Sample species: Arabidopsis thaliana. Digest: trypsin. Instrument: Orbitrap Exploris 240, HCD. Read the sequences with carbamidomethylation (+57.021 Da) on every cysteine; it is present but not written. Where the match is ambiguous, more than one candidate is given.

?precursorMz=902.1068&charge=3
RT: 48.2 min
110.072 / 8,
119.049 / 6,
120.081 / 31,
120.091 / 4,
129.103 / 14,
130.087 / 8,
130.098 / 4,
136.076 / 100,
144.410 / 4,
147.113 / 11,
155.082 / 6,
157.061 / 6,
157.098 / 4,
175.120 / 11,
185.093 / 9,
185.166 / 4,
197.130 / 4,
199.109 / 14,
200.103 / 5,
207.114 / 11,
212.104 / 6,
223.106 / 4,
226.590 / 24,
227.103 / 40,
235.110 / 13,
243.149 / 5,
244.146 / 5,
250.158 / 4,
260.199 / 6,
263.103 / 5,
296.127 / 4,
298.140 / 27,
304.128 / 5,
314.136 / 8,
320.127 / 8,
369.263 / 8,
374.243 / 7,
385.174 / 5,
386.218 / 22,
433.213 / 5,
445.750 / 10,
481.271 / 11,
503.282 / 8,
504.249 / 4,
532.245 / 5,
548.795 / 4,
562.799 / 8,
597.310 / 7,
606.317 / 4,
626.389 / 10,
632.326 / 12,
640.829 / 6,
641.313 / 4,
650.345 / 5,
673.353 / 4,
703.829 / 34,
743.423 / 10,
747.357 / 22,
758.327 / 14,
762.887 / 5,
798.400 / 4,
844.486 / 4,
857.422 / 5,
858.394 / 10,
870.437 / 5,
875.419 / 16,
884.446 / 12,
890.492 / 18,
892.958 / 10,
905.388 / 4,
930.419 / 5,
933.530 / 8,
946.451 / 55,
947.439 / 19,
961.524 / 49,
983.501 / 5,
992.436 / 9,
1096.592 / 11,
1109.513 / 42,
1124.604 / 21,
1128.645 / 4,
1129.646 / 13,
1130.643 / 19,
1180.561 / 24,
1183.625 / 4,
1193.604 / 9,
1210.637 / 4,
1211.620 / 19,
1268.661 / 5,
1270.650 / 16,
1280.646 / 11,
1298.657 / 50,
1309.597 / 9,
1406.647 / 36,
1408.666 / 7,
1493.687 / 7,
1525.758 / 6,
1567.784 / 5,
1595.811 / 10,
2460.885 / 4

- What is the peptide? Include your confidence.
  {"VLRPGGYFAYSSPEAYAQDEENLK": 0.99}

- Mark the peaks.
  - immonium Y, 136.08
- y8, 946.45
- b12, 1298.66
- b9, 961.52
- y9, 1109.51
- PE internal, 227.10
- y12, 1406.65
- y12^2, 703.83
- immonium F, 120.08
- PEA internal, 298.14
- y10, 1180.56
- y6, 747.36
- b10, 1124.60
- b11, 1211.62
- b8, 890.49
- y7, 875.42
- PE-28 internal, 199.11
- y1-18, 129.10
- AY internal, 235.11
- y5, 632.33
- AY-28 internal, 207.11
- y1, 147.11
- b12-18, 1280.65
- b9^2, 481.27
- a10, 1096.59
- b8^2, 445.75
- b15, 1595.81
- b7, 743.42
- y7-17, 858.39
- SP internal, 185.09
- y11, 1309.60
- b11-18, 1193.60
- y1-17, 130.09
- b10^2, 562.80
- SPE internal, 314.14
- b3, 369.26
- y4, 503.28
- a9, 933.53
- b11-18^2, 597.31
- y13, 1493.69
- y3, 374.24
- PG internal, 155.08
- PGG internal, 212.10
- b12-18^2, 640.83
- y2, 260.20
- AQ internal, 200.10
- b14^2, 762.89
- PEAYA internal, 532.25
- SPEA internal, 385.17
- SP-28 internal, 157.10
- b15^2, 798.40
- b11^2, 606.32
- a11, 1183.63
- b12-17^2, 641.31
- a2, 185.17
- SPE-18 internal, 296.13

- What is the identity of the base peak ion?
  You are looking at immonium Y at m/z 136.076, which corresponds to the immonium ion of tyrosine.

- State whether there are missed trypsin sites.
  None were missed.

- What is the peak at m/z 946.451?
  At m/z 946.451 the ion is y8, which denotes the last 8 residues (AQDEENLK), charge 1+.

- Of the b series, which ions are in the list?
  b3, b7, b8, b9, b10, b11, b12, b14 and b15.